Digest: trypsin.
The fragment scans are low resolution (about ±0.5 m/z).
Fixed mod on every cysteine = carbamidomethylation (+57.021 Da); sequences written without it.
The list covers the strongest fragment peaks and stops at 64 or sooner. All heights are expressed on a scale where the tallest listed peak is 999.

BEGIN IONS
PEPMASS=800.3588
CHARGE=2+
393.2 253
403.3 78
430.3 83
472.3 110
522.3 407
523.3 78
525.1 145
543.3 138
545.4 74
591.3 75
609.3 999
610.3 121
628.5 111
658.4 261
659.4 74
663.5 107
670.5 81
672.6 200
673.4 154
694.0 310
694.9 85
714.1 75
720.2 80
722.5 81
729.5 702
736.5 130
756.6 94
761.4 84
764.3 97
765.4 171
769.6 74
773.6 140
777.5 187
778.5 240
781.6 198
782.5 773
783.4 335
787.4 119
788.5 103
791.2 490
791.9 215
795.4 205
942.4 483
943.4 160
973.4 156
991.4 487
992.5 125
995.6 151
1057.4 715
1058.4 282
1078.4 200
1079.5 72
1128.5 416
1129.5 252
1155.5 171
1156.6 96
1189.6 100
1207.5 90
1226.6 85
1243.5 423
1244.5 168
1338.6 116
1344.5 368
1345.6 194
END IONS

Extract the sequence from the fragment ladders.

The precursor sits at m/z 800.3588 with charge 2+, so the neutral mass is 1598.703 Da.

y-ion series, C-terminus onward, starting at 19.018 (water plus a proton):
y 393.2: +374.2 = an unresolved gap
y 522.3: +129.1 = E
y 609.3: +87.0 = S
y 795.4: +186.1 = W
y 942.4: +147.0 = F
y 1057.4: +115.0 = D
y 1128.5: +71.1 = A
y 1243.5: +115.0 = D
y 1344.5: +101.0 = T
From the last y ion to the whole peptide (MH+): 255.2 = a gap, perhaps R + V

From a start of one proton (1.007), the b ions read from the N-terminal end:
b 472.3: +471.3 = an unresolved gap
b 543.3: +71.0 = A
b 658.4: +115.1 = D
b 991.4: +333.0 = a gap, perhaps F + W, or M(+15.99) + W
b 1078.4: +87.0 = S
b 1207.5: +129.1 = E
b 1338.6: +131.1 = M
From the last b ion up to MH+ less water: 243.1 = a gap, perhaps D + K/Q, or E + N, or G + W, or R + S

Together the steps give [255.2 Da]TDADFWSEM[243.1 Da], with each open stretch written as its mass.

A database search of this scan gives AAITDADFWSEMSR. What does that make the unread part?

AAI weighs 255.158, for the gap of 255.2.
SR weighs 243.133, for the gap of 243.1.
Whole peptide: calculated 1598.704 Da, measured 1598.703.

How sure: high, 99%
Peak identities: 393.2: y(3), 472.3: b(5), 522.3: y(4), 523.3: y(4) iso1, 543.3: b(6), 591.3: y(5)-H2O, 609.3: y(5), 610.3: y(5) iso1, 658.4: b(7), 659.4: b(7) iso1, 729.5: y(12) 2+, 787.4: b(8)-H2O, 791.2: precursor-H2O 2+, 795.4: y(6), 942.4: y(7), 943.4: y(7) iso1, 973.4: b(9)-H2O, 991.4: b(9), 992.5: b(9) iso1, 1057.4: y(8), 1058.4: y(8) iso1, 1078.4: b(10), 1079.5: b(10) iso1, 1128.5: y(9), 1129.5: y(9) iso1, 1189.6: b(11)-H2O, 1207.5: b(11), 1243.5: y(10), 1244.5: y(10) iso1, 1338.6: b(12), 1344.5: y(11), 1345.6: y(11) iso1